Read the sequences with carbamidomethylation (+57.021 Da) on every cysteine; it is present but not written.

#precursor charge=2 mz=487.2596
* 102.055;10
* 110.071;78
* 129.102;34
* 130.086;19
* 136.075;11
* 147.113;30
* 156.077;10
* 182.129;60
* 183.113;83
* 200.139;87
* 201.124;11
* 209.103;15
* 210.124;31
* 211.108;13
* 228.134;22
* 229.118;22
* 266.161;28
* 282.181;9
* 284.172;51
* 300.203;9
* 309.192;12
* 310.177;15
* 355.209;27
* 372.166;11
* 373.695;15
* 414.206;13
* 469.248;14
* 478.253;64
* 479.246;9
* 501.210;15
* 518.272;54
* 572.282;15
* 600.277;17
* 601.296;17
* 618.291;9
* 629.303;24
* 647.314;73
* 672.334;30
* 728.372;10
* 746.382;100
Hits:
1) QVVEYAHK (confidence 0.99)
Theoretical neutral mass: 972.5029 Da | Bonds covered: 6 of 7 | From protein: fructose-bisphosphate aldolase (EHI_098570, C4LXD7) | Protein positions: 137-144 | Species: Entamoeba histolytica
Peak identities:
* 102.055;10 [immonium E]
* 110.071;78 [immonium H]
* 129.102;34 [y1-H2O]
* 130.086;19 [y1-NH3]
* 136.075;11 [immonium Y]
* 147.113;30 [y1]
* 156.077;10 [unassigned]
* 182.129;60 [unassigned]
* 183.113;83 [unassigned]
* 200.139;87 [a2]
* 201.124;11 [internal VE-CO]
* 209.103;15 [internal AH]
* 210.124;31 [b2-H2O]
* 211.108;13 [b2-NH3]
* 228.134;22 [b2]
* 229.118;22 [internal VE]
* 266.161;28 [y2-H2O]
* 282.181;9 [unassigned]
* 284.172;51 [y2]
* 300.203;9 [unassigned]
* 309.192;12 [b3-H2O]
* 310.177;15 [b3-NH3]
* 355.209;27 [y3]
* 372.166;11 [internal YAH]
* 373.695;15 [y6²⁺]
* 414.206;13 [b7²⁺]
* 469.248;14 [unassigned]
* 478.253;64 [precursor-H2O²⁺]
* 479.246;9 [unassigned]
* 501.210;15 [internal EYAH]
* 518.272;54 [y4]
* 572.282;15 [unassigned]
* 600.277;17 [unassigned]
* 601.296;17 [b5-H2O]
* 618.291;9 [unassigned]
* 629.303;24 [y5-H2O]
* 647.314;73 [y5]
* 672.334;30 [b6-H2O]
* 728.372;10 [y6-H2O]
* 746.382;100 [y6]

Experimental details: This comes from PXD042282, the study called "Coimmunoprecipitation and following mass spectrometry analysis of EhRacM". Sample species: Entamoeba histolytica HM-1:IMSS. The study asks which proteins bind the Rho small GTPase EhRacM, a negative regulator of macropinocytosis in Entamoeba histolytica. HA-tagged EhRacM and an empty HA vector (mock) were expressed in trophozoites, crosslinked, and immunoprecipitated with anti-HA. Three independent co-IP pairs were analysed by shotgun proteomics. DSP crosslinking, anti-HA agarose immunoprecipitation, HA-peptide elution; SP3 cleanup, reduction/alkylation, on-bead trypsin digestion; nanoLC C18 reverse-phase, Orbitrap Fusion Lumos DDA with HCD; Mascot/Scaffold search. Experimental condition: strain: HM-1:IMSS; material: trophozoites; genotype: empty vector (pEhEx-HA mock); treatment: DSP crosslinking; medium: BIS medium; extract: anti-HA co-immunoprecipitation eluate. Proteolysis: trypsin. The experiment used Orbitrap Fusion Lumos as its mass spectrometer.